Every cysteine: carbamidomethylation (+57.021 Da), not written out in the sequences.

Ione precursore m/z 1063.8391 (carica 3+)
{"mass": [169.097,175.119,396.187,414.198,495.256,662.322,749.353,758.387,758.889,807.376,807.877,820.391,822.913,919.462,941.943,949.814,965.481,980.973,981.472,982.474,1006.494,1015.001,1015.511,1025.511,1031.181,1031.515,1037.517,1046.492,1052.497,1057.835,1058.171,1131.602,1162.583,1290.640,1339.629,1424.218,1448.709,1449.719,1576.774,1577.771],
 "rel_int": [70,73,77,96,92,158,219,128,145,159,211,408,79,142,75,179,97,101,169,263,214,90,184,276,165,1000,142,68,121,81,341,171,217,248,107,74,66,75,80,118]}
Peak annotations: 169.097 (int. PA), 175.119 (y(1)), 396.187 (b(5)-H2O), 414.198 (b(5)), 495.256 (b(6)-H2O), 662.322 (y(6)), 749.353 (y(7)), 758.387 (b(16)-H3PO4^2+), 758.889 (b(16)-H3PO4^2+ isotope), 807.376 (b(16)^2+), 807.877 (b(16)^2+ isotope), 820.391 (y(8)), 919.462 (y(9)), 965.481 (b(20)-H3PO4^2+), 980.973 (y(20)^2+), 981.472 (y(20)^2+ isotope), 1006.494 (y(10)), 1031.181 (precursor-H3PO4^3+), 1046.492 (y(11)-NH3), 1057.835 (precursor-H2O^3+), 1058.171 (precursor-NH3^3+), 1131.602 (b(12)-H3PO4), 1162.583 (y(12)), 1290.640 (y(13)), 1448.709 (y(15)), 1449.719 (y(15) isotope), 1576.774 (y(16)), 1577.771 (y(16) isotope)
Likeliest peptide: SGTPAVGAHRKS[+79.9663]PTADQGTQVGSVASGSSQQR (fair)

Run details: The proteins were cleaved with trypsin. Instrument of acquisition: Orbitrap Fusion.